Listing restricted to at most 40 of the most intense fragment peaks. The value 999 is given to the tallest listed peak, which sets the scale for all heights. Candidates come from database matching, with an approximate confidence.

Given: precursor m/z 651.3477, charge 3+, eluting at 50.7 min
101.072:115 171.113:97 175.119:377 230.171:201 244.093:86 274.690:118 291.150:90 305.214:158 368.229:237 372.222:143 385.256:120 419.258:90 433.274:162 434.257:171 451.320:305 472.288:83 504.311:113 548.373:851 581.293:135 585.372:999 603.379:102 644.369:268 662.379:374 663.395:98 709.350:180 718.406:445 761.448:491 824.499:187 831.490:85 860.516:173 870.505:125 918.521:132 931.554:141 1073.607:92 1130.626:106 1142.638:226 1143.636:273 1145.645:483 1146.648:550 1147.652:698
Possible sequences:
* [TMTpro]-EM[Oxidation]QIQNPTAIM[Oxidation]IAR	highly likely
Elemental formula: C76[13C]7H143N21[15N]2O26S2
Mass error: +1.1 ppm
Bonds covered: 4 of 13
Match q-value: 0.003
Order taken from the database: I4-A13
Fragment annotation: y1+ at 175.119, b1+ at 434.257, b2+ at 581.293, b3+ at 709.350, y8-CH4SO+ at 824.499, immonium Q at 101.072, whole tag at 305.214
Probable second peptide in the scan: [TMTpro]-QAVDISPLR [z=2] - y3+ at 385.256, y4+ at 472.288, b2+ at 504.311, y5+ at 585.372, b3+ at 603.379, b4+ at 718.406, b5+ at 831.490, y8+ at 870.505, b6+ at 918.521

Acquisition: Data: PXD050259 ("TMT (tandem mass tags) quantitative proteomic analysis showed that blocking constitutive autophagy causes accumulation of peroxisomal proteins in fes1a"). The material is from Arabidopsis thaliana. The protease here was trypsin. Instrument: Q Exactive HF (fragmentation by HCD).